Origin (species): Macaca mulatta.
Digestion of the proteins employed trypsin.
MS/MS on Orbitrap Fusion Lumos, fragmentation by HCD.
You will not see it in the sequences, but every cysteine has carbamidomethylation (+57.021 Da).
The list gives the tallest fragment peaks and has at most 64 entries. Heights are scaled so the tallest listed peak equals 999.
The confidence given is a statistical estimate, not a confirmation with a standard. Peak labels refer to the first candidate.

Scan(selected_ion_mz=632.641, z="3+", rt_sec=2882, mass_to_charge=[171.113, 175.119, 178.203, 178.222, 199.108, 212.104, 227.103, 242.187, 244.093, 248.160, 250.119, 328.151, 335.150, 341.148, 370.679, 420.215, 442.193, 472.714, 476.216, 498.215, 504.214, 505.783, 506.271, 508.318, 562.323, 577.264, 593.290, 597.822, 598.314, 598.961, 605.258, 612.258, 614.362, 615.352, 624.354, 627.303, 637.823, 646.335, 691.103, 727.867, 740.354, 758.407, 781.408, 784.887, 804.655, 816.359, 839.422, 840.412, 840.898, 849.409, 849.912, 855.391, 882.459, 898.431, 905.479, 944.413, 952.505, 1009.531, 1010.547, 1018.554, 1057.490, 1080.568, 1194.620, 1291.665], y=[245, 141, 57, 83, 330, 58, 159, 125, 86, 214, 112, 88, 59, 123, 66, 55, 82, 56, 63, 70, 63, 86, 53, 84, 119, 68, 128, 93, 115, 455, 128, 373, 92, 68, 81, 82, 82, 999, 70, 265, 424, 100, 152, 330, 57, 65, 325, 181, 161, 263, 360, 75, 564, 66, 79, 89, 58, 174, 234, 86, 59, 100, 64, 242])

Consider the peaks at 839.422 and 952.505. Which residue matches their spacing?
The step is 113.083; leucine or isoleucine (L/I) has residue mass 113.084 and matches it.

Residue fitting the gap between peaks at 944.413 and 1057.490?
For a gap of 113.077, the match is leucine or isoleucine (L/I), with residue mass 113.084.

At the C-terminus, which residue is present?
R, arginine.

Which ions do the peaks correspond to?
175.119 y1
335.150 y2
498.215 y3
612.258 y4
740.354 y5
370.679 y5^2
839.422 y6
420.215 y6^2
952.505 y7
1009.531 y8
1080.568 y9
1194.620 y10
1291.665 y11
646.335 y11^2
727.867 y12^2
784.887 y13^2
849.409 y14^2
598.961 y15^3
199.108 b2
328.151 b3
442.193 b4
605.258 b5
816.359 b7
944.413 b9
1057.490 b10
637.823 y11-NH3^2
840.412 y14-H2O^2
840.898 y14-NH3^2
171.113 a2
577.264 a5
212.104 internal PN
227.103 internal PE
244.093 internal EN
341.148 internal PEN
504.214 internal PENY
849.912 y14^2 13C

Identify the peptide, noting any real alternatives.
TPENYPNAGLVKNYCR
Probability correct: 99%